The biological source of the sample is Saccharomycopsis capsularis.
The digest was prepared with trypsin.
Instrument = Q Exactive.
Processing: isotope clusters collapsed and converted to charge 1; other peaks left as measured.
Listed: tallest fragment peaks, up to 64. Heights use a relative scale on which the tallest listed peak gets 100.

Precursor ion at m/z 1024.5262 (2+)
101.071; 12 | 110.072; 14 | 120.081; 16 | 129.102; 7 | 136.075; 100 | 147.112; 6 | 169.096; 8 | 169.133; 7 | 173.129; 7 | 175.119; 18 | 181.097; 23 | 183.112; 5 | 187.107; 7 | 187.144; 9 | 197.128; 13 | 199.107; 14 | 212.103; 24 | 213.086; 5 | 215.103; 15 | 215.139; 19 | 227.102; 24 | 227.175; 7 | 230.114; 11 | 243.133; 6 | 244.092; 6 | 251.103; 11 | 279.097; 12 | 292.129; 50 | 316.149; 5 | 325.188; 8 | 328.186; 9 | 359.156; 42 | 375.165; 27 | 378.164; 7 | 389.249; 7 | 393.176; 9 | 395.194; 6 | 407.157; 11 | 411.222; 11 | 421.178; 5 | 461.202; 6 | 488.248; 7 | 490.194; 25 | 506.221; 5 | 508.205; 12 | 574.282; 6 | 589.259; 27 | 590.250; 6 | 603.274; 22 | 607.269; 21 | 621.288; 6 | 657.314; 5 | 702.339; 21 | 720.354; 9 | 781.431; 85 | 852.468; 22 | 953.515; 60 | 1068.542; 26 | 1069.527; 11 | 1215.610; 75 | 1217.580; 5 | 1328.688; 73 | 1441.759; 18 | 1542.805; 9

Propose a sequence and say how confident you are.
1) VDYQTIIFDTAPTGHTLR, 99%

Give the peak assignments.
immonium Y 136.075, y7 781.431, y11 1215.610, y12 1328.688, y9 953.515, internal-YQ 292.129, b5-H2O 589.259, internal-YQT-H2O 375.165, y10 1068.542, internal-QT-H2O 212.103, internal-PT-H2O 181.097, y8 852.468, b5 607.269, b6-H2O 702.339, internal-TI 215.139, y13 1441.759, y1 175.119, immonium F 120.081, b2 215.103, internal-PT 199.107, immonium H 110.072, internal-TI-H2O 197.128, internal-DYQT 508.205, immonium Q 101.071, internal-DY 279.097, internal-DY-CO 251.103, internal-QT 230.114, internal-DYQ 407.157, internal-YQT 393.176, internal-TI-CO 187.144, b6 720.354, y14 1542.805, internal-AP 169.096, y3 389.249, a2 187.107, b3 378.164, internal-II 227.175, b5-NH3 590.250, b4 506.221

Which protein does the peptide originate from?
Guanine nucleotide exchange factor (DASC09_038700, A0AAV5QQH0, Saccharomycopsis crataegensis), residues 158 to 175.

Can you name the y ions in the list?
y1, y3, y7, y8, y9, y10, y11, y12, y13 and y14.

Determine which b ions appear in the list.
b2, b3, b4, b5 and b6.